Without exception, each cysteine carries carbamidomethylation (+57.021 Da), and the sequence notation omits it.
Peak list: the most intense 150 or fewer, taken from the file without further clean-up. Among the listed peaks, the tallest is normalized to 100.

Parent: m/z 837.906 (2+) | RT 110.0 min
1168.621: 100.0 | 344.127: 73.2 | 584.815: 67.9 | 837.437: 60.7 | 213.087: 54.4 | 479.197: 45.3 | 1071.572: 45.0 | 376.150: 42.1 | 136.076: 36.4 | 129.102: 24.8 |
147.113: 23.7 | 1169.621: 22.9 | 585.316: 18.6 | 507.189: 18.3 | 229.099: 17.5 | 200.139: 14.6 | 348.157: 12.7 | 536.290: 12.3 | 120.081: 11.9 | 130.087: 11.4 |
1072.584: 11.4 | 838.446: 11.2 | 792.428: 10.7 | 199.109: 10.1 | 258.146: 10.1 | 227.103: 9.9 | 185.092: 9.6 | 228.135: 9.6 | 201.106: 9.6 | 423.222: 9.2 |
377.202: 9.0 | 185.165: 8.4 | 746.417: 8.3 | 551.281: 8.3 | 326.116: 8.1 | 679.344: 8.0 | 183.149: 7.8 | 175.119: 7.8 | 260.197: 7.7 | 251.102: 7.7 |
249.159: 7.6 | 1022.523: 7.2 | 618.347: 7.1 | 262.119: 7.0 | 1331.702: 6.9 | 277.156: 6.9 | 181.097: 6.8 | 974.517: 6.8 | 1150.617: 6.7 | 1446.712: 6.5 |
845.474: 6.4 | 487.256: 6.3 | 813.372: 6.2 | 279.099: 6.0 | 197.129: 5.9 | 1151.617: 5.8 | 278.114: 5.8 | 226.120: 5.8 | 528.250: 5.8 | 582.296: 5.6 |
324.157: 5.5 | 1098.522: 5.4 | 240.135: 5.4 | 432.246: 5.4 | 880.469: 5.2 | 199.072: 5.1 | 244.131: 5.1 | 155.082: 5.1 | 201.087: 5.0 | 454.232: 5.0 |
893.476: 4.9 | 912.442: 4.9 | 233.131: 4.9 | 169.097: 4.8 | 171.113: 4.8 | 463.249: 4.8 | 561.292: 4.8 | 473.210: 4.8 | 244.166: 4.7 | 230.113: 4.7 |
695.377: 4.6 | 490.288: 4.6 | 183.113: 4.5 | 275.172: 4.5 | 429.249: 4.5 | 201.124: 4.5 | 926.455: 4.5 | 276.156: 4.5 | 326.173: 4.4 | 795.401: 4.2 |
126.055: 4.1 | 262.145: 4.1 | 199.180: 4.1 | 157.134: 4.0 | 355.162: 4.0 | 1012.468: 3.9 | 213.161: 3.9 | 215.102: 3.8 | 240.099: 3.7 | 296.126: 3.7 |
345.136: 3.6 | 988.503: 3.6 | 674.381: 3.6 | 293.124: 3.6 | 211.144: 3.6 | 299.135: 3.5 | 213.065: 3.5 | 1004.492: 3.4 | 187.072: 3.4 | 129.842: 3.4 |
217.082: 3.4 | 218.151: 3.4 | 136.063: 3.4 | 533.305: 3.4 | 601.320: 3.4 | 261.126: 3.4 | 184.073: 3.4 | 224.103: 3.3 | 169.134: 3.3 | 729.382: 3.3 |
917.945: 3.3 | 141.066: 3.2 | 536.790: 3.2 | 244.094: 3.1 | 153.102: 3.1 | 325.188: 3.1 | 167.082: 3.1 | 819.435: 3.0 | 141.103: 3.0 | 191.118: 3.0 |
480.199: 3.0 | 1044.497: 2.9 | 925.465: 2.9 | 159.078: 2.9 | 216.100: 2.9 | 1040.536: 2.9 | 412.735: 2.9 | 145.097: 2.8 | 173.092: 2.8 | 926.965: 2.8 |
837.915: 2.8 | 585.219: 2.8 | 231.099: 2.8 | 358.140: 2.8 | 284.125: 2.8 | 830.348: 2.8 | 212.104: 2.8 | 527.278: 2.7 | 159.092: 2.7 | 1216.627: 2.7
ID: MPDYPPEVQQLTEK (0.99)
PTMs: none; Monoisotopic mass: 1673.7971 Da; Cleavages seen: 11 of 13; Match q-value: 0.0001; Protein match: Glucosidase 2 subunit beta (CELE_ZK1307.8, G5EC87); Species: Caenorhabditis elegans; Observed mass: 1673.797 Da; Stretches of unproven order: M1-P2, V8-Q9
Fragment ions: 129.102 = y1-H2O, 130.087 = y1-NH3, 136.076 = imm. Y, 147.113 = y1, 185.092 = internal PD-CO, 199.109 = internal PE-CO, 200.139 = internal VQ-CO, 201.106 = a2, 213.087 = internal PD, 227.103 = internal PE, 228.135 = internal VQ, 229.099 = b2, 231.099 = internal TE, 233.131 = internal YP-CO, 251.102 = internal DY-CO, 258.146 = y2-H2O, 261.126 = internal YP, 276.156 = y2, 279.099 = internal DY, 324.157 = internal PPE, 326.116 = b3-H2O, 326.173 = internal PEV, 344.127 = b3, 376.150 = internal PDY, 377.202 = y3, 423.222 = internal PPEV, 454.232 = internal PEVQ, 479.197 = a4, 480.199 = a4 M+1, 490.288 = y4, 507.189 = b4, 527.278 = y9-H2O++, 536.290 = y9++, 536.790 = y9++ M+1, 551.281 = internal PPEVQ, 584.815 = y10++, 585.316 = y10++ M+1, 601.320 = y5-NH3, 618.347 = y5, 679.344 = internal PPEVQQ, 695.377 = internal PEVQQL, 729.382 = y6-NH3, 830.348 = b7, 845.474 = y7, 974.517 = y8, 1071.572 = y9, 1072.584 = y9 M+1, 1150.617 = y10-H2O, 1151.617 = y10-H2O M+1, 1168.621 = y10, 1169.621 = y10 M+1, 1446.712 = y12

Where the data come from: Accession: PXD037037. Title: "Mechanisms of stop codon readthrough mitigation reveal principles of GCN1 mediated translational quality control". Species in the dataset: Caenorhabditis elegans and Homo sapiens. The digesting enzyme was trypsin. Acquisition: HCD on Q Exactive HF.